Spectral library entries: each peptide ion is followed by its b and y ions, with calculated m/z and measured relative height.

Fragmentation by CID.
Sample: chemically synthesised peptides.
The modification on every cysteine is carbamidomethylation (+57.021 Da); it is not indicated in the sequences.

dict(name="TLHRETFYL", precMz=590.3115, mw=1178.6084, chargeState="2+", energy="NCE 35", peaks={
    524.764: (100, "b8++"),
    483.246: (61, "y7++"),
    885.458: (33, "b7"),
    443.233: (22, "b7++"),
    295.165: (15, "y2"),
    965.484: (12, "y7"),
    738.389: (10, "b6"),
    828.425: (8, "y6"),
    1048.521: (4, "b8"),
    352.198: (4, "b3"),
    637.342: (3, "b5"),
    508.299: (3, "b4"),
    539.788: (3, "y8++"),
    442.234: (3, "y3"),
    369.698: (2, "b6++"),
    215.139: (1, "b2"),
    672.324: (1, "y5"),
    543.281: (1, "y4"),
    319.174: (1, "b5++")
})

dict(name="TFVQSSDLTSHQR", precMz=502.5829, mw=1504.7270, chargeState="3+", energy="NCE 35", peaks={
    629.313: (100, "y11++"),
    579.779: (29, "y10++"),
    249.123: (19, "b2"),
    515.749: (13, "y9++"),
    348.192: (4, "b3"),
    702.847: (3, "y12++"),
    371.204: (2, "y6++"),
    476.250: (2, "b4"),
    472.233: (2, "y8++"),
    628.316: (1, "y5"),
    303.178: (1, "y2"),
    440.236: (1, "y3"),
    527.268: (1, "y4"),
    428.717: (1, "y7++"),
    314.662: (1, "y5++"),
    563.282: (1, "b5"),
    765.341: (1, "b7"),
    602.286: (1, "b11++"),
    1030.491: (1, "y9"),
    666.315: (1, "b12++"),
    175.119: (1, "y1"),
    650.314: (1, "b6"),
    741.400: (1, "y6"),
    264.138: (1, "y4++"),
    856.427: (1, "y7"),
    943.459: (1, "y8"),
    878.425: (1, "b8")
})

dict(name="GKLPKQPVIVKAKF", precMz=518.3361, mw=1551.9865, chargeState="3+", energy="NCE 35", peaks={
    627.900: (100, "y11++"),
    705.466: (59, "y6"),
    684.442: (56, "y12++"),
    424.771: (39, "b8++"),
    592.382: (29, "y5"),
    299.208: (23, "b3"),
    451.297: (21, "y8++"),
    901.587: (20, "y8"),
    186.124: (19, "b2"),
    694.461: (18, "b13++"),
    481.313: (17, "b9++"),
    493.313: (12, "y4"),
    652.414: (11, "b6"),
    579.374: (8, "y10++"),
    630.414: (7, "b12++"),
    353.237: (6, "y6++"),
    848.535: (6, "b8"),
    365.218: (5, "y3"),
    524.355: (5, "b5"),
    375.237: (4, "b7++"),
    530.847: (4, "b10++"),
    1029.646: (4, "y9"),
    961.619: (4, "b9"),
    166.086: (4, "y1"),
    804.534: (4, "y7"),
    396.261: (3, "b4"),
    594.895: (3, "b11++"),
    296.694: (3, "y5++"),
    326.711: (3, "b6++"),
    294.181: (2, "y2"),
    402.771: (2, "y7++"),
    1060.688: (1, "b10"),
    748.490: (1, "y13++"),
    247.160: (1, "y4++"),
    749.467: (1, "b7"),
    183.113: (1, "y3++"),
    1157.740: (1, "y10"),
    1188.783: (1, "b11"),
    262.681: (1, "b5++"),
    1259.820: (1, "b12"),
    150.108: (1, "b3++"),
    147.594: (1, "y2++")
})

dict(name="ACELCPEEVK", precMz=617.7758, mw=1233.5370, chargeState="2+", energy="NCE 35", peaks={
    601.319: (100, "y5"),
    761.350: (100, "y6"),
    1003.477: (86, "y8"),
    874.434: (64, "y7"),
    474.202: (46, "b4"),
    361.118: (34, "b3"),
    634.232: (31, "b5"),
    232.075: (29, "b2"),
    1088.439: (19, "b9"),
    582.257: (18, "y9++"),
    989.370: (17, "b8"),
    246.181: (10, "y2"),
    375.224: (7, "y3"),
    860.328: (6, "b7"),
    502.242: (2, "y8++"),
    504.266: (2, "y4"),
    381.179: (1, "y6++"),
    731.285: (1, "b6"),
    301.163: (1, "y5++"),
    437.721: (1, "y7++"),
    1163.507: (1, "y9")
})

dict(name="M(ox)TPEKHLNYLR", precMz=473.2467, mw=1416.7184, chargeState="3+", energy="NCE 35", peaks={
    585.325: (100, "y9++"),
    408.230: (14, "y6++"),
    249.090: (11, "b2"),
    565.309: (10, "y4"),
    635.849: (8, "y10++"),
    678.393: (6, "y5"),
    427.215: (4, "b7++"),
    339.700: (4, "y5++"),
    815.452: (4, "y6"),
    451.266: (3, "y3"),
    370.673: (1, "b6++"),
    472.277: (1, "y7++"),
    740.340: (1, "b6"),
    536.799: (1, "y8++"),
    175.119: (1, "y1"),
    603.281: (1, "b5"),
    288.203: (1, "y2"),
    622.311: (1, "b10++"),
    226.137: (1, "y3++"),
    943.547: (1, "y7"),
    484.237: (1, "b8++"),
    475.186: (1, "b4"),
    346.143: (1, "b3"),
    1072.590: (1, "y8"),
    144.605: (1, "y2++")
})

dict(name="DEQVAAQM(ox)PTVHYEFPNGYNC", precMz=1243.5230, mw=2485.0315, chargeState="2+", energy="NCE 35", peaks={
    724.272: (100, "y6"),
    871.340: (55, "y7"),
    889.372: (31, "b8"),
    1186.541: (15, "b11"),
    1057.459: (10, "y18++"),
    614.278: (9, "b6"),
    742.337: (8, "b7"),
    543.241: (7, "b5"),
    472.204: (7, "b4"),
    1000.383: (6, "y8"),
    1163.446: (5, "y9"),
    1007.925: (5, "y17++"),
    513.176: (4, "y4"),
    1097.481: (4, "b19++"),
    1087.472: (4, "b10"),
    456.155: (3, "y3"),
    373.135: (3, "b3"),
    627.219: (3, "y5"),
    987.439: (3, "b17++"),
    662.304: (2, "b12++"),
    1015.949: (2, "b18++"),
    936.888: (2, "y15++"),
    808.357: (1, "b14++"),
    986.425: (1, "b9"),
    930.417: (1, "b16++"),
    700.290: (1, "y11++"),
    799.341: (1, "y13++")
})

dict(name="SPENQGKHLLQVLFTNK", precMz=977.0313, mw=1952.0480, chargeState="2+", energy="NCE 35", peaks={
    820.468: (100, "y14++"),
    1212.710: (98, "y10"),
    962.567: (79, "y8"),
    884.989: (69, "y15++"),
    1444.791: (63, "b13"),
    1331.707: (55, "b12"),
    933.515: (45, "y16++"),
    903.979: (45, "b16++"),
    1075.651: (39, "y9"),
    796.433: (38, "b14++"),
    741.353: (38, "b7"),
    1104.580: (36, "b10"),
    622.356: (36, "y5"),
    1591.859: (34, "b14"),
    509.272: (33, "y4"),
    849.483: (29, "y7"),
    1232.638: (29, "b11"),
    721.424: (29, "y6"),
    846.957: (25, "b15++"),
    991.496: (24, "b9"),
    1397.826: (22, "y12"),
    722.899: (22, "b13++"),
    556.236: (18, "b5"),
    362.203: (14, "y3"),
    666.357: (11, "b12++"),
    613.258: (11, "b6"),
    1340.805: (9, "y11"),
    1692.907: (9, "b15"),
    763.446: (8, "y13++"),
    538.329: (8, "y9++"),
    878.411: (8, "b8"),
    1639.928: (7, "y14"),
    1525.885: (7, "y13"),
    428.178: (7, "b4"),
    699.417: (6, "y12++"),
    606.859: (5, "y10++"),
    314.135: (4, "b3"),
    496.251: (2, "b9++"),
    1806.950: (2, "b16"),
    1768.970: (1, "y15")
})

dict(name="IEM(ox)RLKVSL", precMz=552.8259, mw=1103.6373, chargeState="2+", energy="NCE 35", peaks={
    443.763: (100, "b7++"),
    496.284: (60, "y8++"),
    431.763: (59, "y7++"),
    487.279: (48, "b8++"),
    787.449: (31, "b6"),
    886.518: (18, "b7"),
    394.228: (14, "b6++"),
    219.134: (14, "y2"),
    659.354: (10, "b5"),
    446.297: (8, "y4"),
    243.134: (8, "b2"),
    862.518: (7, "y7"),
    318.202: (6, "y3"),
    546.270: (5, "b4"),
    715.482: (3, "y6"),
    991.560: (2, "y8"),
    390.169: (2, "b3"),
    280.194: (1, "y5++"),
    559.381: (1, "y5"),
    358.245: (1, "y6++"),
    973.550: (1, "b8"),
    330.181: (1, "b5++")
})

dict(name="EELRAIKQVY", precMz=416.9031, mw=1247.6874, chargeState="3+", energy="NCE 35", peaks={
    182.081: (100, "y1"),
    300.161: (27, "b5++"),
    537.303: (24, "y4"),
    599.315: (10, "b5"),
    534.314: (9, "b9++"),
    439.266: (8, "y7++"),
    495.808: (5, "y8++"),
    281.150: (3, "y2"),
    650.387: (2, "y5"),
    409.208: (1, "y3"),
    712.399: (1, "b6"),
    721.424: (1, "y6"),
    259.092: (1, "b2"),
    269.155: (1, "y4++"),
    372.177: (1, "b3"),
    361.216: (1, "y6++"),
    484.780: (1, "b8++"),
    264.642: (1, "b4++"),
    560.330: (1, "y9++"),
    325.697: (1, "y5++"),
    420.751: (1, "b7++")
})

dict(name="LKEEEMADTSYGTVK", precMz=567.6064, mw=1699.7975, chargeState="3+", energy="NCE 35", peaks={
    524.237: (100, "b9++"),
    473.713: (87, "b8++"),
    654.346: (83, "y6"),
    755.393: (59, "y7"),
    760.355: (57, "b6"),
    870.420: (56, "y8"),
    404.250: (49, "y4"),
    416.199: (45, "b7++"),
    831.392: (44, "b7"),
    378.200: (38, "y7++"),
    629.314: (27, "b5"),
    435.714: (24, "y8++"),
    536.753: (22, "y10++"),
    946.419: (22, "b8"),
    380.681: (17, "b6++"),
    941.457: (15, "y9"),
    500.271: (14, "b4"),
    347.229: (14, "y3"),
    471.232: (13, "y9++"),
    242.186: (12, "b2"),
    371.229: (12, "b3"),
    649.284: (12, "b11++"),
    730.316: (12, "y13++"),
    777.853: (10, "b14++"),
    728.319: (9, "b13++"),
    246.181: (6, "y2"),
    601.274: (6, "y11++"),
    327.676: (5, "y6++"),
    677.795: (4, "b12++"),
    315.161: (4, "b5++"),
    284.160: (4, "y5++"),
    794.364: (3, "y14++"),
    567.314: (2, "y5"),
    567.753: (2, "b10++"),
    1047.466: (2, "b9"),
    665.795: (2, "y12++"),
    1134.498: (2, "b10"),
    1072.498: (1, "y10")
})

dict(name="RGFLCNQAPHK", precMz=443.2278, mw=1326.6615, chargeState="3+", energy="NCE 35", peaks={
    474.229: (100, "b8++"),
    474.282: (100, "b4"),
    381.224: (45, "y3"),
    634.313: (33, "b5"),
    591.285: (28, "b10++"),
    361.198: (28, "b3"),
    452.262: (27, "y4"),
    694.363: (24, "y6"),
    317.660: (16, "b5++"),
    580.320: (14, "y5"),
    427.701: (12, "y7++"),
    284.172: (11, "y2"),
    374.682: (10, "b6++"),
    748.356: (9, "b6"),
    347.685: (8, "y6++"),
    947.452: (7, "b8"),
    147.113: (6, "y1"),
    237.645: (6, "b4++"),
    226.634: (6, "y4++"),
    876.414: (6, "b7"),
    854.394: (3, "y7"),
    586.287: (2, "y10++"),
    290.664: (2, "y5++"),
    484.243: (1, "y8++"),
    191.116: (1, "y3++"),
    522.756: (1, "b9++"),
    214.130: (1, "b2"),
    557.777: (1, "y9++"),
    1044.504: (1, "b9"),
    181.103: (1, "b3++"),
    967.478: (1, "y8")
})

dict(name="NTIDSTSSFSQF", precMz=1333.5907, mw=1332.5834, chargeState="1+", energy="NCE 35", peaks={
    1168.512: (100, "b11"),
    953.421: (61, "b9"),
    1005.416: (48, "y9"),
    702.309: (40, "y6"),
    1040.453: (36, "b10"),
    890.389: (33, "y8"),
    803.357: (29, "y7"),
    1118.500: (24, "y10"),
    615.277: (15, "y5"),
    806.353: (13, "b8"),
    719.321: (10, "b7"),
    632.289: (10, "b6"),
    1219.548: (9, "y11"),
    528.245: (7, "y4"),
    531.241: (4, "b5"),
    444.209: (4, "b4"),
    381.177: (2, "y3")
})

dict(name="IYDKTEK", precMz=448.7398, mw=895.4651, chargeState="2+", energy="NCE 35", peaks={
    620.325: (100, "y5"),
    392.182: (76, "b3"),
    392.198: (76, "y6++"),
    621.324: (45, "b5"),
    783.388: (45, "y6"),
    505.298: (25, "y4"),
    277.155: (19, "b2"),
    750.367: (18, "b6"),
    377.203: (14, "y3"),
    147.113: (13, "y1"),
    520.277: (12, "b4"),
    375.687: (11, "b6++"),
    276.155: (10, "y2"),
    253.153: (7, "y4++"),
    310.666: (5, "y5++"),
    311.166: (5, "b5++")
})